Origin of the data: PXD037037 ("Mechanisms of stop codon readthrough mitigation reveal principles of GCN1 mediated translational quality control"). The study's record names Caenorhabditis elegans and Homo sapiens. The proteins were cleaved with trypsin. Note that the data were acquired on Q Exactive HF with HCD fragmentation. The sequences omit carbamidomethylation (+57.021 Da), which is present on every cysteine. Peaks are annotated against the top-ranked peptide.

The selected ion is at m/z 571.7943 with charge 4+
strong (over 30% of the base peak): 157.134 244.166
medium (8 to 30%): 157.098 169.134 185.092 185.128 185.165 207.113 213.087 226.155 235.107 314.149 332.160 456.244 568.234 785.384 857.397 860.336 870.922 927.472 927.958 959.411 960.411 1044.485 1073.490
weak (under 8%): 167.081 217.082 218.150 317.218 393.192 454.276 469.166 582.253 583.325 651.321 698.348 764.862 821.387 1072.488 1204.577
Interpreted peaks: 218.150: y2, 317.218: y3, 454.276: y4, 583.325: y5, 698.348: y6, 785.384: y7, 393.192: y7++, 821.387: y14++, 870.922: y15++, 927.472: y16++, 169.134: a2, 314.149: internal PSF-H2O, 332.160: internal PSF, 469.166: internal SDEH
Possible identities: {"VPSFLVIRDDEEVSDEHVAK": "99%"}
Modified residues: none | Formula: C100H158N26O35 | Precursor error: +4.3 ppm | Explained intensity: 23% | Cleavages seen: 9 of 19